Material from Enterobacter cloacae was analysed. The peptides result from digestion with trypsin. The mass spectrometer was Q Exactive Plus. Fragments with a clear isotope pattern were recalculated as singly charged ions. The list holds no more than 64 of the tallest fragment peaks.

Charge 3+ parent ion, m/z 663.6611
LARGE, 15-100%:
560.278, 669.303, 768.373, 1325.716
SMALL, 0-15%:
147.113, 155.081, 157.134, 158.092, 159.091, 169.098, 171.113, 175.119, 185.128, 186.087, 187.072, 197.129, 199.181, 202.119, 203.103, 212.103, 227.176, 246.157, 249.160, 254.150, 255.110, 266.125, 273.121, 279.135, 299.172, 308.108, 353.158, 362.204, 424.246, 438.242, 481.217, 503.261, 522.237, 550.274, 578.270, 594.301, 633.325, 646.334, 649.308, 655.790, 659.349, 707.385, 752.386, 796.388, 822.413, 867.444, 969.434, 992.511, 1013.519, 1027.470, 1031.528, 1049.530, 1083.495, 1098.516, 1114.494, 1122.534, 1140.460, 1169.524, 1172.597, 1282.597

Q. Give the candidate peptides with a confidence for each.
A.
  LLSQHQPASC[+57.0215]VVFC[+57.0215]NTK - 0.99

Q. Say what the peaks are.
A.
147.113 y1
199.181 a2
227.176 b2
353.158 internal SQH
362.204 y3
438.242 b8^2+
481.217 internal SQHQ
522.237 y4
669.303 y5
707.385 b6
768.373 y6
867.444 y7
1027.470 y8
1114.494 y9
1122.534 b10
1282.597 y11

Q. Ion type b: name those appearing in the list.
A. b2, b6, b8 and b10.

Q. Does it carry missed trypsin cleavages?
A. It has none.

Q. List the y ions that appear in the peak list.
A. y1, y3, y4, y5, y6, y7, y8, y9 and y11.

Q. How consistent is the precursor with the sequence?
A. m/z calculated: 663.6609. Resulting error: +0.3 ppm.